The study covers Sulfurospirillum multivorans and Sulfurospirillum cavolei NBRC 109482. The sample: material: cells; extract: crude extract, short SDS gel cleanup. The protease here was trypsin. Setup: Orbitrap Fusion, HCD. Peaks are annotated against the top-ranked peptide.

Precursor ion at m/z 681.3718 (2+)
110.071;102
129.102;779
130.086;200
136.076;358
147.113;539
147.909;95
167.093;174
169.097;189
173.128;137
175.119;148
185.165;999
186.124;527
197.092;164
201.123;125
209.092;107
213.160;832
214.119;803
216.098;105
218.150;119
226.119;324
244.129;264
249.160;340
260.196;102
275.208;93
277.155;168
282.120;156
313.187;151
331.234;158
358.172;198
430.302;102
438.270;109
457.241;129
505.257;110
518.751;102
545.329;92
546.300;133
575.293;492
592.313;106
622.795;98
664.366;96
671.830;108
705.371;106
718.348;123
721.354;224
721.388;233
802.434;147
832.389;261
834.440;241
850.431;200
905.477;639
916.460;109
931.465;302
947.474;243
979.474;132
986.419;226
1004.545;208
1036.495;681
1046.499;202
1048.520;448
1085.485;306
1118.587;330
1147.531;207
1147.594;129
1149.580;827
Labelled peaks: {"y1 +K": 147.113, "y2 +K": 275.208, "y3 +Y": 438.270, "y5 +PE": 664.366, "y6 +G": 721.388, "y7 +E": 850.431, "y8 +E": 979.474, "y9 +G": 1036.495, "y9^2": 518.751, "y10 +L": 1149.580, "y10^2": 575.293, "b2 +LV": 213.160, "y1-H2O": 129.102, "y1-NH3": 130.086, "a2": 185.165, "imm Y": 136.076}
Best match: LVLGEEGPEYKK
Assignment confidence: high
Theoretical neutral mass: 1360.7238 Da | Precursor mass error: +3.8 ppm | Intensity explained: 40% | Backbone bonds with an ion: 9 of 11 | Neutral mass: 1360.729 Da | Order not shown by the fragments: L1-V2, P8-E9